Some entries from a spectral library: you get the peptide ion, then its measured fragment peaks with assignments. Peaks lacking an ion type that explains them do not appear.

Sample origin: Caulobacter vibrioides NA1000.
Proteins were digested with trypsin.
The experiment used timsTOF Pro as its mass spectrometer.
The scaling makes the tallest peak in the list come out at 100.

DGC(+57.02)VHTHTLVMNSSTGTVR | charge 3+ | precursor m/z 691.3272
    (345.189,3) (y7-H2O(2+))
    (404.166,4) (b7(2+))
    (432.191,3) (int(VMNS))
    (432.256,8) (y4)
    (533.306,8) (y5)
    (620.339,22) (y6)
    (685.659,16) (p-NH3(3+))
    (707.368,34) (y7)
    (726.821,6) (b13(2+))
    (752.390,5) (y14(2+))
    (804.382,4) (y8-NH3)
    (807.314,4) (b7)
    (821.411,45) (y8)
    (890.351,16) (b8-H2O)
    (908.368,47) (b8)
    (935.423,5) (y9-NH3)
    (952.446,37) (y9)
    (993.451,13) (a9)
    (1003.437,16) (b9-H2O)
    (1021.452,39) (b9)
    (1051.523,16) (y10)
    (1120.520,100) (b10)
    (1251.554,22) (b11)
    (1365.597,35) (b12)
    (1522.661,8) (b14-NH3)
    (1679.717,5) (b16-H2O)
    (1899.911,13) (y17)
Match probability: 0.99

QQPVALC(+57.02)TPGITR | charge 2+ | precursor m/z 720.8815
    (239.115,17) (b2-H2O)
    (257.127,33) (b2)
    (268.163,13) (int(PVA))
    (276.167,9) (y2)
    (436.220,46) (b4-NH3)
    (453.248,13) (b4)
    (507.258,52) (b5-NH3)
    (524.282,7) (b5)
    (543.326,39) (y5)
    (592.824,76) (y11(2+))
    (620.334,18) (b6-NH3)
    (711.879,100) (p-H2O(2+))
    (804.395,50) (y7)
    (917.484,87) (y8)
    (988.516,67) (y9)
    (1184.649,37) (y11)
    (1185.650,51) (y11 isotope)
    (1248.632,6) (b12-H2O)
Match probability: 0.99